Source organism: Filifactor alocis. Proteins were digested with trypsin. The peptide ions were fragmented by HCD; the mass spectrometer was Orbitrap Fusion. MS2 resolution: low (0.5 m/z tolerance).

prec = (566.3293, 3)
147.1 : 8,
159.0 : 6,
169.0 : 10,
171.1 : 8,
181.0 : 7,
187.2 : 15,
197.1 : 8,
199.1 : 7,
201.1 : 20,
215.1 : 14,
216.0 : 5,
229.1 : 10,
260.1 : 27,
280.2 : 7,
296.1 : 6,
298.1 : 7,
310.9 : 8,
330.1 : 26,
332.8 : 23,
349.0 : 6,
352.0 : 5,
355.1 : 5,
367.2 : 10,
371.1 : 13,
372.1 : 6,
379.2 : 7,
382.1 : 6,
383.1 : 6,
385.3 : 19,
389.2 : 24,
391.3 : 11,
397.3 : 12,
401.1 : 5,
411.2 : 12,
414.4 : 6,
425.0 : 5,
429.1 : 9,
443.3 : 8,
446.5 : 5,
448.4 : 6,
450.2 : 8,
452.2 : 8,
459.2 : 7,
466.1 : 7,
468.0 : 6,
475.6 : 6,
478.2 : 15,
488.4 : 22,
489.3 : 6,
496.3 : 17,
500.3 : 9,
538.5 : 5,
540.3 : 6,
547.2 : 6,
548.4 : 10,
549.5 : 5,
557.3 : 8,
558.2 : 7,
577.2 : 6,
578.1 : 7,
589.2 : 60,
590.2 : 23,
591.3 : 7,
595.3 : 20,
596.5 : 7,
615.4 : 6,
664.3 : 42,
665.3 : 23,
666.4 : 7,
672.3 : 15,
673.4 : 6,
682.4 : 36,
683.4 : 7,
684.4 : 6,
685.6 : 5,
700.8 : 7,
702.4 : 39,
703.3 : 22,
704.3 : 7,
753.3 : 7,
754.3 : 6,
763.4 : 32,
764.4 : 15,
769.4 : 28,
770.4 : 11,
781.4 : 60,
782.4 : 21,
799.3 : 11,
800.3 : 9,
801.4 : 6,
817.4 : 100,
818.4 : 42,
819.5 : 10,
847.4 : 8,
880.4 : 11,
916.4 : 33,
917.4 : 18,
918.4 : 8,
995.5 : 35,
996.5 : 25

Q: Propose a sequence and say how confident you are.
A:
* VPTPTVSVVDLTVELK - 95%

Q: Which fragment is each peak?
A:
147.1 y1
260.1 y2
389.2 y3
488.4 y4
589.2 y5
702.4 y6
817.4 y7
916.4 y8
197.1 b2
298.1 b3
496.3 b5
595.3 b6
682.4 b7
781.4 b8
391.3 b8++
880.4 b9
995.5 b10
371.1 y3-H2O
280.2 b3-H2O
478.2 b5-H2O
664.3 b7-H2O
169.0 a2
799.3 y15++ or y7-H2O
590.2 y5 13C
596.5 b6 13C
665.3 b7-H2O 13C
683.4 b7 13C
703.3 y6 13C
782.4 b8 13C
818.4 y7 13C
917.4 y8 13C
996.5 b10 13C

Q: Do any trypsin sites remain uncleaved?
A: No, none.

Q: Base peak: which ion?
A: The ion y7 gives the peak at m/z 817.4; it corresponds to the last 7 residues (DLTVELK), charge 1+.